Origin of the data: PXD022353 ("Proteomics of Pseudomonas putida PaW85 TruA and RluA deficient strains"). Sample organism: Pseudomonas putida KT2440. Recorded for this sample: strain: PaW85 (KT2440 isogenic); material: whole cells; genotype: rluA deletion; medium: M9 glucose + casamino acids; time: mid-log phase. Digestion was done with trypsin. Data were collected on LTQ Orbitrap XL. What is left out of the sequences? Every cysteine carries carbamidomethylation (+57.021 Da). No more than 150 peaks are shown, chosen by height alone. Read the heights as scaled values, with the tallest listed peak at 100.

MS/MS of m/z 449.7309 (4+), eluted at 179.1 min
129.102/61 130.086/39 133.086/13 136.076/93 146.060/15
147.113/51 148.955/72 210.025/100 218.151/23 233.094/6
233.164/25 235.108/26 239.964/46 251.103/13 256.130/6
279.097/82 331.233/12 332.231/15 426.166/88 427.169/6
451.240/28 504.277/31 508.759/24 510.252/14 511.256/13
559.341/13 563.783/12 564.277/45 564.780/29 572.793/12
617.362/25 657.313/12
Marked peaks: y1 147.113; y3 332.231; y5 504.277; y6 617.362; y9++ 508.759; y10++ 572.793; b2 279.097; b3 426.166; y1-H2O 129.102; y1-NH3 130.086; y10-H2O++ 563.783; y10-NH3++ 564.277; a2 251.103; imm(Y) 136.076; b3 13C 427.169; y10-NH3++ 13C 564.780
Likeliest peptide: YDFILQDFHLGDGKK (confidence 0.99)
Modified residues: none; Molecular formula: C84H122N20O24; Precursor error: +0.2 ppm; Share of listed intensity explained: 60%; Species: Pseudomonas putida